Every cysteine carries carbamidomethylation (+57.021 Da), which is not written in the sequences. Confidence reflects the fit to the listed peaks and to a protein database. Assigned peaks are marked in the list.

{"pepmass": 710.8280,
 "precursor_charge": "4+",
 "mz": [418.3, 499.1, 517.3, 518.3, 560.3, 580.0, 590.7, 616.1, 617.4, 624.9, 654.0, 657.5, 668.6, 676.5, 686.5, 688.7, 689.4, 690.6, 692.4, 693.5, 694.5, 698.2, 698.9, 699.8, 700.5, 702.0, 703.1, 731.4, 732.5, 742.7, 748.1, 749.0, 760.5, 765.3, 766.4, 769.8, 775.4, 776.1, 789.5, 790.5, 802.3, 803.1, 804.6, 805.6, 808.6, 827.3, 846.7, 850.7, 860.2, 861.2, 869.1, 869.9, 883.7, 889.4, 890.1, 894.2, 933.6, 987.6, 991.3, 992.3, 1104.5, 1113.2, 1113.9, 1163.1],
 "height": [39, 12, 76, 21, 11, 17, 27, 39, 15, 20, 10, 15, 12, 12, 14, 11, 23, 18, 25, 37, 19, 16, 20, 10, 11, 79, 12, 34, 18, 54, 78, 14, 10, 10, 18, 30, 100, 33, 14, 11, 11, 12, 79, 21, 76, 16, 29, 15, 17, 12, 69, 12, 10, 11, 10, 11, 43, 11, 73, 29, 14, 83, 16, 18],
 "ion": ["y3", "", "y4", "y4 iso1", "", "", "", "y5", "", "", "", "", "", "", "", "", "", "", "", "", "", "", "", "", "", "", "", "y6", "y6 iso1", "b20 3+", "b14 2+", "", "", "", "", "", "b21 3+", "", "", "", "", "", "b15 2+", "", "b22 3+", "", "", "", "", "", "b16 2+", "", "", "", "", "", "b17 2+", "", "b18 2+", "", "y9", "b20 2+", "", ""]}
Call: AAHTAQVDSERDNVLEEDEDVVNER (prob. 99%)
PTMs: none; Chemical formula: C114H182N36O49; Matched intensity: 51%; Bonds covered: 9 of 24; Order not fixed by the main ion series: A1-V14, N23-R25

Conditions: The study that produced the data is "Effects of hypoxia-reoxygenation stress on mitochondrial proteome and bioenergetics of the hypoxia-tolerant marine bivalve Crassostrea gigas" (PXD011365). Source species: Magallana gigas. Sample conditions: material: gill mitochondria; extract: phosphoprotein-enriched mitochondrial proteins. enzyme=trypsin. The fragment scans are low resolution (about ±0.5 m/z).